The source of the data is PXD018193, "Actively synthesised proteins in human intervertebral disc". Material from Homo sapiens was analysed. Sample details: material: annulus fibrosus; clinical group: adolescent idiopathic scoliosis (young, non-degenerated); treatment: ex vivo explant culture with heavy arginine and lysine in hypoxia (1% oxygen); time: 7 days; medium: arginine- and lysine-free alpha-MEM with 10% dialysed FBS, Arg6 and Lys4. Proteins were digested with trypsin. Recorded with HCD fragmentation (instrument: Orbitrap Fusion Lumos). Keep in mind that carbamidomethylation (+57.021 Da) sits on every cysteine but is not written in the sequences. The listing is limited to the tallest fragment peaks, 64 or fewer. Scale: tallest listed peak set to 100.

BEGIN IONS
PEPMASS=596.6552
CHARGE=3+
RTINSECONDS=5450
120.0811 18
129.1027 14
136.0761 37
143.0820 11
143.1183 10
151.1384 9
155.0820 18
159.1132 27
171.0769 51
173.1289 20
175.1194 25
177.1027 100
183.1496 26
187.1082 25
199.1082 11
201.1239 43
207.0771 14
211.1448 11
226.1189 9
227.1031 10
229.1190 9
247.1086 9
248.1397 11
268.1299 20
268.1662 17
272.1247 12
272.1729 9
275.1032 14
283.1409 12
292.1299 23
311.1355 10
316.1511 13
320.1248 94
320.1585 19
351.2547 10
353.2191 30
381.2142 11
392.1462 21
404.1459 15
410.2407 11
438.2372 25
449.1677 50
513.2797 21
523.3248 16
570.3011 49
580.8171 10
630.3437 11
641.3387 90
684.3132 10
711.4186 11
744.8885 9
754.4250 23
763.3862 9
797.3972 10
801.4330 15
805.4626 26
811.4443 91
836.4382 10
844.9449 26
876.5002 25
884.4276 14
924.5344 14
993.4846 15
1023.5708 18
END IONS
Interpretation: VSLDVNHFAPDELTVK(+4) (high)
Modified residues: a SILAC label on K16 | Chemical formula: C80H122[2H]4N20O26 | Theoretical neutral mass: 1786.9403 Da | Precursor mass error: +1.9 ppm | Explained intensity: 16% | Cleavages seen: 9 of 15 | Protein: Heat shock protein beta-1 (HSPB1, P04792) | Organism: Homo sapiens | Measured neutral mass: 1786.944 Da
Assignments:
151.1384 → y1
351.2547 → y3
805.4626 → y7
876.5002 → y8
1023.5708 → y9
580.8171 → y10^2
744.8885 → y13^2
801.4330 → y14^2
844.9449 → y15^2
187.1082 → b2
836.4382 → y15-17^2
159.1132 → a2
120.0811 → F immonium